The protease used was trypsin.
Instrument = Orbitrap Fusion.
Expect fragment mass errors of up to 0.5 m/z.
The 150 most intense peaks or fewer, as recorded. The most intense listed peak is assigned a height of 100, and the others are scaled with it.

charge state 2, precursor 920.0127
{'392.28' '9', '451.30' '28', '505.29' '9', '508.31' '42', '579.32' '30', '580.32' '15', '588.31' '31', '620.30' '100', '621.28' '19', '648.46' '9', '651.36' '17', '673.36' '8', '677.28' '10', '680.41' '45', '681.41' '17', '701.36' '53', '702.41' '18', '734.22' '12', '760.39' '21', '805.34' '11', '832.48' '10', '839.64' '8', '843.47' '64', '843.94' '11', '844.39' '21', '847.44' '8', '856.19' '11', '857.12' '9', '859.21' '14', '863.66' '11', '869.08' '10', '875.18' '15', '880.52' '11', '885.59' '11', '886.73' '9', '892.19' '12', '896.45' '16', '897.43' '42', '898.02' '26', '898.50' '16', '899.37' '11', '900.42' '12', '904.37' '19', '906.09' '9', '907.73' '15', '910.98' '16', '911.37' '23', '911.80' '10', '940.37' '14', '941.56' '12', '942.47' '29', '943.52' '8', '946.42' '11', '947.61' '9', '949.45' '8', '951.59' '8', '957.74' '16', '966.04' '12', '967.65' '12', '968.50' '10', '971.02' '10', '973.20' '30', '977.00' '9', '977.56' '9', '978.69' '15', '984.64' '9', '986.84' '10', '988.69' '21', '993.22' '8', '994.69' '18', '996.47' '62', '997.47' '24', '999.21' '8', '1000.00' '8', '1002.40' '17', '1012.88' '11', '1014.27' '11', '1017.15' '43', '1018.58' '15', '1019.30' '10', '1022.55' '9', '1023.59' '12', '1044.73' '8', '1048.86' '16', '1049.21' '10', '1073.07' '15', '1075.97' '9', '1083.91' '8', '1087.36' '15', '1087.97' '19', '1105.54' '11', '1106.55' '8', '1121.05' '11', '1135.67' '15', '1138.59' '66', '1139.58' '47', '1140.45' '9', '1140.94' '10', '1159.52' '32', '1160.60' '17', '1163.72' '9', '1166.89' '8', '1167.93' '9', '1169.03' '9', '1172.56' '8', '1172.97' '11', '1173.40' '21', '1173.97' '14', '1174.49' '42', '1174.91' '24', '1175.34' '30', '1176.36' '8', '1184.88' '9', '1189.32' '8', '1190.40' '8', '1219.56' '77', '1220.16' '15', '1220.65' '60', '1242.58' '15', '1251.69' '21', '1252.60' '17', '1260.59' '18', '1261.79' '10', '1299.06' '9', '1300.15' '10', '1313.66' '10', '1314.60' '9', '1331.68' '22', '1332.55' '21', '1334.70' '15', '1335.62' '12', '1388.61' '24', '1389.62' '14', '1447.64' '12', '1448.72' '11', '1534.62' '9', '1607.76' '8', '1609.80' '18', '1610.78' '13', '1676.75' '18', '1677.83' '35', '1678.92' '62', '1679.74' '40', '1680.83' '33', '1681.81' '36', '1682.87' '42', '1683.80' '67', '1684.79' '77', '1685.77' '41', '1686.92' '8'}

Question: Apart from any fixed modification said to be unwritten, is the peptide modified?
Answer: Yes. On the peptide: a TMTpro tag on the N-terminus and a TMTpro tag on K12.

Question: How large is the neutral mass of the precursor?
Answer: It comes to 1838.011 Da, via (m/z − 1.00728) × 2.

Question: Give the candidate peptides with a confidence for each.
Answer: [TMTpro]-SLDGGYVYTAGK[TMTpro]
Match confidence: confident, 99%

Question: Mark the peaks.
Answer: 392.28 b1 | 451.30 y1 | 505.29 b2 | 508.31 y2 | 579.32 y3 | 580.32 y3+i | 620.30 b3 | 621.28 b3+i | 677.28 b4 | 680.41 y4 | 681.41 y4+i | 843.47 y5 | 897.43 b6 | 910.98 p-H2O(2+) | 942.47 y6 | 943.52 y6+i | 996.47 b7 | 997.47 b7+i | 1105.54 y7 | 1106.55 y7+i | 1159.52 b8 | 1160.60 b8+i | 1219.56 y9 | 1242.58 b9-H2O | 1260.59 b9 | 1313.66 b10-H2O | 1314.60 b10-H2O+i | 1331.68 b10 | 1332.55 b10+i | 1334.70 y10 | 1335.62 y10+i | 1388.61 b11 | 1389.62 b11+i | 1447.64 y11 | 1448.72 y11+i